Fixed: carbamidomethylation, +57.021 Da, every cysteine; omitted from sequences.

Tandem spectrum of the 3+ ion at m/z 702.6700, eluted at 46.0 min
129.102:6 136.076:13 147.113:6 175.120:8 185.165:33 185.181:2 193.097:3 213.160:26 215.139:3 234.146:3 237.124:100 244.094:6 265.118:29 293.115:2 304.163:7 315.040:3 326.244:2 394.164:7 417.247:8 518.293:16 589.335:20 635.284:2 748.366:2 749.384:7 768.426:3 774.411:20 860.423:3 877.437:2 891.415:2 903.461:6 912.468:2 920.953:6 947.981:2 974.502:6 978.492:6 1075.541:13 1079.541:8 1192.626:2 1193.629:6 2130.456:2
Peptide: TYEEGLSHLTAEGQATLER selected as M+1 (0.90)
Modified residues: none; Backbone bonds with an ion: 11 of 18
Peaks accounted for: 136.076 (Y immonium) | 175.120 (y1) | 215.139 (int. LT) | 237.124 (a2) | 265.118 (b2) | 293.115 (int. YE) | 304.163 (y2) | 394.164 (b3) | 417.247 (y3) | 518.293 (y4) | 589.335 (y5) | 774.411 (y7) | 903.461 (y8) | 920.953 (y17++) | 974.502 (y9) | 1075.541 (y10)

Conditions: Organism of origin: Homo sapiens. Ion dissociation was performed by HCD.